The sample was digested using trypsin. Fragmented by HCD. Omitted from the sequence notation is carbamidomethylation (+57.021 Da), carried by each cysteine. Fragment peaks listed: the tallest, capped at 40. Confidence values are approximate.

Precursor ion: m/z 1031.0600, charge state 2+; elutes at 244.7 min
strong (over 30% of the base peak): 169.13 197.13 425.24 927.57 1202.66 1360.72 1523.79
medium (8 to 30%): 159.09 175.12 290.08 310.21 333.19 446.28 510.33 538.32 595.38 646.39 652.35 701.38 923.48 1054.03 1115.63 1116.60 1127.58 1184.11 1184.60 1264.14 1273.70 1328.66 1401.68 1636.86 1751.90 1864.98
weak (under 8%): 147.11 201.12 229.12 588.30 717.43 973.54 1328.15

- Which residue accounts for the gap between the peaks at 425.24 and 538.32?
  The residue mass of leucine or isoleucine (L/I) is 113.08, which matches the gap of 113.08.

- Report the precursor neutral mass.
  (m/z − 1.00728) × 2 = 2060.105 Da.

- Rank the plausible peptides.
  PVLDIYSASGMPLASLLWK [99%]

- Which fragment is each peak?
  147.11 y1 | 333.19 y2 | 446.28 y3 | 646.39 y5 | 717.43 y6 | 927.57 y8 | 1115.63 y10 | 1202.66 y11 | 1273.70 y12 | 1360.72 y13 | 1523.79 y14 | 1636.86 y15 | 1751.90 y16 | 1864.98 y17 | 197.13 b2 | 310.21 b3 | 425.24 b4 | 538.32 b5 | 701.38 b6 | 169.13 a2 | 510.33 a5 | 201.12 SL internal | 229.12 LD internal | 595.38 PLASLL internal | 159.09 immonium W